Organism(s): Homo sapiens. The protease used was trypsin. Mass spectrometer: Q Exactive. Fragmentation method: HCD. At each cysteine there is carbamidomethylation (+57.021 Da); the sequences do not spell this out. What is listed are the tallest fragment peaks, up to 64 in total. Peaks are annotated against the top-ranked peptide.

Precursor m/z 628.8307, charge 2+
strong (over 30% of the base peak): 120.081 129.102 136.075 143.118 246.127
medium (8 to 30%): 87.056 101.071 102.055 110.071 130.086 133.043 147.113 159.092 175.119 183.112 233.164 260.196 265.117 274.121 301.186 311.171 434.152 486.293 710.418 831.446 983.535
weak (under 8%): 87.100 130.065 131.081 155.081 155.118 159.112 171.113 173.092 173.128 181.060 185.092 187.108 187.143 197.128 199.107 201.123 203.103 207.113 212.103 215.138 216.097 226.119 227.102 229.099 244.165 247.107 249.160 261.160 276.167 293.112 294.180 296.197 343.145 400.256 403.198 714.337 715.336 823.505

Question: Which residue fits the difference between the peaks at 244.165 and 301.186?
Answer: Gap of 57.021 observed, consistent with residue mass 57.021 for glycine (G).

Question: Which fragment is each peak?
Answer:
147.113 → y1
244.165 → y2
301.186 → y3
400.256 → y4
710.418 → y7
823.505 → y8
983.535 → y9
274.121 → b2
434.152 → b3
129.102 → y1-H2O
130.086 → y1-NH3
133.043 → a1
246.127 → a2
311.171 → int(PNV)
87.056 → imm(N)

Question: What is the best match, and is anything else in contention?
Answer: CLCLPNVVGPK [confident, 99%]

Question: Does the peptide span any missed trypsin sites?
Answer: No.

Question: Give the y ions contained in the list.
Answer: y1, y2, y3, y4, y7, y8 and y9.